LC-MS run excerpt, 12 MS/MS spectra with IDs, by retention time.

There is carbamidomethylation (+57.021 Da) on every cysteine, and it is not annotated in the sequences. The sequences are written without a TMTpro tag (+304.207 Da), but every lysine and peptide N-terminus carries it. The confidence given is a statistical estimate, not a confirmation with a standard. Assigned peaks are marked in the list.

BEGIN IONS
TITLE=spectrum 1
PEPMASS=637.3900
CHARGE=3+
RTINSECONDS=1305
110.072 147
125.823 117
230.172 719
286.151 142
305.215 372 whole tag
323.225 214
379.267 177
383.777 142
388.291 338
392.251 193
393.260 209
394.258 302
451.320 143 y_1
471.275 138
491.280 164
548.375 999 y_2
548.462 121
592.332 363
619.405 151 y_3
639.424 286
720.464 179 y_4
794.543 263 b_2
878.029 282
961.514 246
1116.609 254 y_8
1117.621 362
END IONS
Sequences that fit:
1) GKPPSDTAPK | firm, 99%
Precursor mass error: +1.4 ppm | Source protein: DNA topoisomerase 2-beta (Top2b, Q64511) | Protein's organism: Mus musculus | Neutral mass: 1909.148 Da

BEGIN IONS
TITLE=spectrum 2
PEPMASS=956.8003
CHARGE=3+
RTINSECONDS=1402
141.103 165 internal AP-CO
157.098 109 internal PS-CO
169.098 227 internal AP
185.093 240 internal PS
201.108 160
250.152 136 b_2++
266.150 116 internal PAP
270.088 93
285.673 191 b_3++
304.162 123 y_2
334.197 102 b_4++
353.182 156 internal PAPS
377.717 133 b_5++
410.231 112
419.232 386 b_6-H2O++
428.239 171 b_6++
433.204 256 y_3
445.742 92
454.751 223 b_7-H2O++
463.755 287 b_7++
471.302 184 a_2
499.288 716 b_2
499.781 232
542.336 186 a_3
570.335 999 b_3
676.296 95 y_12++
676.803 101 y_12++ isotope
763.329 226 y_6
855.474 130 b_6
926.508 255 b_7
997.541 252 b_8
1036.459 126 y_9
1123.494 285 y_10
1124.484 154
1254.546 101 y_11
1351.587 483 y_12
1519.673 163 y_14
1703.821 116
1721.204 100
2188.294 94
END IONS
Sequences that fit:
1) GHAPSTAAPAPSPAPMSSSVQSDEER | firm, 99%
Precursor mass error: +3.8 ppm | Source protein: Transmembrane protein 163 (Tmem163, Q8C996) | Protein's organism: Mus musculus | Neutral mass: 2867.379 Da

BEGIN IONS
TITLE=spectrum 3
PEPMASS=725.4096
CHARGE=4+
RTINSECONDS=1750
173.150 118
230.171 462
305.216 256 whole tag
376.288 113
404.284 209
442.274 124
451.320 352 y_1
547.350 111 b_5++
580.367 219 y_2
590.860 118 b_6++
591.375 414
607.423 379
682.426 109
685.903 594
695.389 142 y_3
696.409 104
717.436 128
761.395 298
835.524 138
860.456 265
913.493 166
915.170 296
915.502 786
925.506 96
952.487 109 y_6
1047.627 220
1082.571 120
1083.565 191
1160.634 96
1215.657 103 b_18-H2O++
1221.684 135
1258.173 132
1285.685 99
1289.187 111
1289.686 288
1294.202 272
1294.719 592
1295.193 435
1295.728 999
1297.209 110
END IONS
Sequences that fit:
1) KGEGISPLREEAAGAEDEK | good, 90%
Precursor mass error: +6.1 ppm | Source protein: Calmodulin-regulated spectrin-associated protein 2 (Camsap2, Q8C1B1) | Protein's organism: Mus musculus | Neutral mass: 2897.609 Da

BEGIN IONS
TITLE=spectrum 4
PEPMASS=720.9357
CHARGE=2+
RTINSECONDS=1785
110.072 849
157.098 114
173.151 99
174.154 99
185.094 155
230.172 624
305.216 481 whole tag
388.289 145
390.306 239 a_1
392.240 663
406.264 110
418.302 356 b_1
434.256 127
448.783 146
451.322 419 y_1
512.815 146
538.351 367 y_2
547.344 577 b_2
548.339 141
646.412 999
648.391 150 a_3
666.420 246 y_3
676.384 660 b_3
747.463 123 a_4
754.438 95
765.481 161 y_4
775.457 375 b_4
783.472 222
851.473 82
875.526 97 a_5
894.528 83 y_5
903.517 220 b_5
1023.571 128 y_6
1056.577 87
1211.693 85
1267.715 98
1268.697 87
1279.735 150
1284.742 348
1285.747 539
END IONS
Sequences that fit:
1) LEEVQSK | firm, 99%
Precursor mass error: +6.1 ppm | Source protein: N-acetylgalactosamine kinase (Galk2, Q68FH4) | Protein's organism: Mus musculus | Neutral mass: 1439.857 Da

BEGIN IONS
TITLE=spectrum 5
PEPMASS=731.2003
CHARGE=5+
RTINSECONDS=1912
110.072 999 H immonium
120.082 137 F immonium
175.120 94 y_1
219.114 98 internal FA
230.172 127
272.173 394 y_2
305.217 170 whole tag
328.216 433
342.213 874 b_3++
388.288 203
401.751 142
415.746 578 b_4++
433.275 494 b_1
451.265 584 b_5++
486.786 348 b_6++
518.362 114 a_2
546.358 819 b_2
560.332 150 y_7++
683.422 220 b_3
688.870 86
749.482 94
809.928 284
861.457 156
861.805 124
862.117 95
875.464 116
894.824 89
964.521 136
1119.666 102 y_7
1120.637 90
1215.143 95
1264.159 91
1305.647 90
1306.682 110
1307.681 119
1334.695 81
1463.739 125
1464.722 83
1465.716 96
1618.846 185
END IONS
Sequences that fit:
1) QIHFAAVSCGLNKPGTENSEAQKPR | good, 90%
Precursor mass error: -3.3 ppm | Source protein: Inactive phospholipase C-like protein 2 (Plcl2, Q8K394) | Protein's organism: Mus musculus | Neutral mass: 3650.965 Da

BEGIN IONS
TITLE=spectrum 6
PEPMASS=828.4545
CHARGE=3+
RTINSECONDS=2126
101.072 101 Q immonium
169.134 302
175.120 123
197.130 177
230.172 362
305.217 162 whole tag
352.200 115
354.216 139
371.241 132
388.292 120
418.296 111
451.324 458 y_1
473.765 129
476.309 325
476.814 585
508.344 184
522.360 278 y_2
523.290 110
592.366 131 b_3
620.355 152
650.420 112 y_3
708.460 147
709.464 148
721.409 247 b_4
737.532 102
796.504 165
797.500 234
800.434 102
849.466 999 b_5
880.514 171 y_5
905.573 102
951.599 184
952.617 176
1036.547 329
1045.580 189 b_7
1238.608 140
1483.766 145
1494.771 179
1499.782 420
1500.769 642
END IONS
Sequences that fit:
1) SLSEQPVVDTATATEQAK | good, 90%
Precursor mass error: +0.2 ppm | Source protein: Negative elongation factor E (Nelfe, P19426) | Protein's organism: Mus musculus | Neutral mass: 2482.342 Da

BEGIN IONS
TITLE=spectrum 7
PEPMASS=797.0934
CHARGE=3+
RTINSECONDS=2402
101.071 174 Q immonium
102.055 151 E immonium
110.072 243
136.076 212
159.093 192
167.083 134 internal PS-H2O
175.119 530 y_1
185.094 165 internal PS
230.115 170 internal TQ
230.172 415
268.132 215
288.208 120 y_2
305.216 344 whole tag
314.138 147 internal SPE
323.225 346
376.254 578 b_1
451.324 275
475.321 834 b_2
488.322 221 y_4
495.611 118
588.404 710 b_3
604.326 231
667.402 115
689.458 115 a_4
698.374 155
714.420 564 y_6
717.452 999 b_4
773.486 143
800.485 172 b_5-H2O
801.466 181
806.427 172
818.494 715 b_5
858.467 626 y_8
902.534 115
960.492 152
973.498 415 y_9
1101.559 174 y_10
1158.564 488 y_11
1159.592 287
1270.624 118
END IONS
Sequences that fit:
1) AVLETPSTQGQDGSPESLIR | firm, 99%
Precursor mass error: +5.3 ppm | Source protein: Cullin-9 (Cul9, Q80TT8) | Protein's organism: Mus musculus | Neutral mass: 2388.258 Da

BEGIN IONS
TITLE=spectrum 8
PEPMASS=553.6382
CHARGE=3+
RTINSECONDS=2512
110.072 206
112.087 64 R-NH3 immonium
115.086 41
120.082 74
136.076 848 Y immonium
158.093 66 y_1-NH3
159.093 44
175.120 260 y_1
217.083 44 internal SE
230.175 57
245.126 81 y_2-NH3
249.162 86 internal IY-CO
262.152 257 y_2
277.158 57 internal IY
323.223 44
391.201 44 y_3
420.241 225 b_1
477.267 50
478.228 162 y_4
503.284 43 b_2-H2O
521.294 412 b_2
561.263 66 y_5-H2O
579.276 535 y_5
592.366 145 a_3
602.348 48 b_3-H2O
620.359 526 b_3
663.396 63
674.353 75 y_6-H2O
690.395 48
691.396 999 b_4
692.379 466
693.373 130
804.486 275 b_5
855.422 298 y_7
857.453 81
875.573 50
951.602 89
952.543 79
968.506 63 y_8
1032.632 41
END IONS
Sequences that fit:
1) DTVAIYLTSESR | firm, 99%
Precursor mass error: +4.8 ppm | Source protein: Exocyst complex component 2 (Exoc2, Q9D4H1) | Protein's organism: Mus musculus | Neutral mass: 1657.893 Da

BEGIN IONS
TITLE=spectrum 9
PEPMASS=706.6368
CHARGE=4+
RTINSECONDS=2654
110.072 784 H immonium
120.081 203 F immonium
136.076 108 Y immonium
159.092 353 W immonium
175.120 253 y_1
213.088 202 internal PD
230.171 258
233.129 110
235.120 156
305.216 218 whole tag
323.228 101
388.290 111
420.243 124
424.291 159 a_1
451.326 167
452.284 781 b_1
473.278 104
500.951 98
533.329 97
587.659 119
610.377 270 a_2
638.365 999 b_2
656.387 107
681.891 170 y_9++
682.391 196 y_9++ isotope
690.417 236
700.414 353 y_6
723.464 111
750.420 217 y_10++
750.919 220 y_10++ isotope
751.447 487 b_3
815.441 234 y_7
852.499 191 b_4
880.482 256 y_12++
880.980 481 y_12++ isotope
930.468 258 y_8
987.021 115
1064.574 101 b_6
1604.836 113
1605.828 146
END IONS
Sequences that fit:
1) FWITPDPYHKDDNIQIGR | firm, 99%
Precursor mass error: +6.4 ppm | Source protein: MAM domain-containing glycosylphosphatidylinositol anchor protein 2 (Mdga2, P60755) | Protein's organism: Mus musculus | Neutral mass: 2822.518 Da

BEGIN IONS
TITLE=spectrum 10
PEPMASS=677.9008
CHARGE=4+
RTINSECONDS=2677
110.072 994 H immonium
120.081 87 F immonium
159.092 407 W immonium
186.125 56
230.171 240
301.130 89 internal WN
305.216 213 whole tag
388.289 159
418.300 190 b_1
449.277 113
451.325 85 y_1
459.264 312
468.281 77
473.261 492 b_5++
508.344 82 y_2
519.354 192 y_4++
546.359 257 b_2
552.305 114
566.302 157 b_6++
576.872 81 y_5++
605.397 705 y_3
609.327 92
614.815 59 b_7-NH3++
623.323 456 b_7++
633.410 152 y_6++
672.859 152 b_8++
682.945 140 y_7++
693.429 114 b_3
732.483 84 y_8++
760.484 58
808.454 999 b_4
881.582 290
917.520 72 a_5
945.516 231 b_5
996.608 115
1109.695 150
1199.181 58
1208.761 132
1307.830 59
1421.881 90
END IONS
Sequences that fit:
1) LQFDHWNVVLDKPGK | firm, 99%
Precursor mass error: +4.0 ppm | Source protein: Olfactory marker protein (Omp, Q64288) | Protein's organism: Mus musculus | Neutral mass: 2707.574 Da

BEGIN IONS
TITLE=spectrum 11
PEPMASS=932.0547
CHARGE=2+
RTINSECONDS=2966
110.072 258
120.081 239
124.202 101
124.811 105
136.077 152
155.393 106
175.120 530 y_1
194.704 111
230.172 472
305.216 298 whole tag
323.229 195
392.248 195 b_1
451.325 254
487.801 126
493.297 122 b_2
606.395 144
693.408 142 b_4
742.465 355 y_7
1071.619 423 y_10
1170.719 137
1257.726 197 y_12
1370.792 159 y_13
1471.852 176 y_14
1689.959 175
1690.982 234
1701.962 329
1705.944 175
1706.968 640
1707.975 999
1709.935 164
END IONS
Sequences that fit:
1) STLSVSLEQAAILAR | firm, 99%
Precursor mass error: +8.1 ppm | Source protein: Phosphatidylinositol 3,4,5-trisphosphate-dependent Rac exchanger 1 protein (Prex1, Q69ZK0) | Protein's organism: Mus musculus | Neutral mass: 1862.095 Da

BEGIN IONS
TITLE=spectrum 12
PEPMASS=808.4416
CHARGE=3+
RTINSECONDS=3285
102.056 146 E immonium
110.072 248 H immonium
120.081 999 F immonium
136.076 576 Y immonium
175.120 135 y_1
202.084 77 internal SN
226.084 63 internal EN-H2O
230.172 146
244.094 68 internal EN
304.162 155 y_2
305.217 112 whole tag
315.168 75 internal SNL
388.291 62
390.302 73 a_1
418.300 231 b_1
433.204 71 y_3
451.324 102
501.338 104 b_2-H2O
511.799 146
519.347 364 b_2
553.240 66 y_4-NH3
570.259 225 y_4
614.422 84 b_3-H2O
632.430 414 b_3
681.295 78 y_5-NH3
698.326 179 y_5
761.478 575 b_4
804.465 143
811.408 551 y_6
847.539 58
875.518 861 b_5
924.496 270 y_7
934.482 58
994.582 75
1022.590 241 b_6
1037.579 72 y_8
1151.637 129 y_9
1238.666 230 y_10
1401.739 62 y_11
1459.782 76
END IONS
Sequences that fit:
1) LTLENFYSNLILQHEER | firm, 99%
Precursor mass error: +8.8 ppm | Source protein: Serine/threonine-protein kinase 38-like (Stk38l, Q7TSE6) | Protein's organism: Mus musculus | Neutral mass: 2422.303 Da

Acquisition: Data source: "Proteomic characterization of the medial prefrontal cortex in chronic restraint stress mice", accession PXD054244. Species sampled: Mus musculus. The proteins were cleaved with trypsin. The peptides were measured on Orbitrap Fusion Lumos.